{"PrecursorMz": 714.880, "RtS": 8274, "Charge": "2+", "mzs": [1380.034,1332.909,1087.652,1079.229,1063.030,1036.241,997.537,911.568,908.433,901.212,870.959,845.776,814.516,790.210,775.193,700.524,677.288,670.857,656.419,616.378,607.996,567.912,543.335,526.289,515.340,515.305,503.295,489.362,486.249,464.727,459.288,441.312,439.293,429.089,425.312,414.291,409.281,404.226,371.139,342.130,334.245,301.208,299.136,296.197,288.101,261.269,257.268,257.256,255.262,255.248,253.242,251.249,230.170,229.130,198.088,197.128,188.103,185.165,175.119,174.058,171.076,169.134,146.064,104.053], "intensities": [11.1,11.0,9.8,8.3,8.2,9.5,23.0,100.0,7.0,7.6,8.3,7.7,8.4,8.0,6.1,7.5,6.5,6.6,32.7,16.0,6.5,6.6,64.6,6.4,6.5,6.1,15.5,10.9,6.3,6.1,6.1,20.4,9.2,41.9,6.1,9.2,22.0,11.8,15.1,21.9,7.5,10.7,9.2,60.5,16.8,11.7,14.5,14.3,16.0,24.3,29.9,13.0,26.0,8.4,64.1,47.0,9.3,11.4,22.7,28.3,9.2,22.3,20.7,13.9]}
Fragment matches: 175.119 -> y1 +R, 404.226 -> y4 +SAA, 503.295 -> y5 +V, 616.378 -> y6 +I, 814.516 -> y8 +VV, 911.568 -> y9 +P, 174.058 -> b1 +(+42.01)-M, 288.101 -> b2 +N, 229.130 -> y2-NH3, 371.139 -> b3-H2O, 146.064 -> a1, 296.197 -> int. PVV, 409.281 -> int. PVVI, 104.053 -> immonium M
Peptide: (+42.01)-MNTEPVVIVSAAR
ID confidence: secure
Mods: acetylation on the N-terminus
Chemical formula: C61H105N17O20S
Intensity explained: 32%
Bonds covered: 8 of 12
Order not fixed by the main ion series: T3-E4, S10-A12

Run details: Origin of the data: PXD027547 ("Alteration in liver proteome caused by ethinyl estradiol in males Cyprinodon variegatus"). The sample originates from Cyprinodon variegatus. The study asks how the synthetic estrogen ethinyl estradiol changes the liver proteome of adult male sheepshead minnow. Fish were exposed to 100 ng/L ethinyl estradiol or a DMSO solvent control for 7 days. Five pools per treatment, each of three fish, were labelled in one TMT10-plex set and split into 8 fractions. Protease used: trypsin. Spectrometer: LTQ Orbitrap Elite.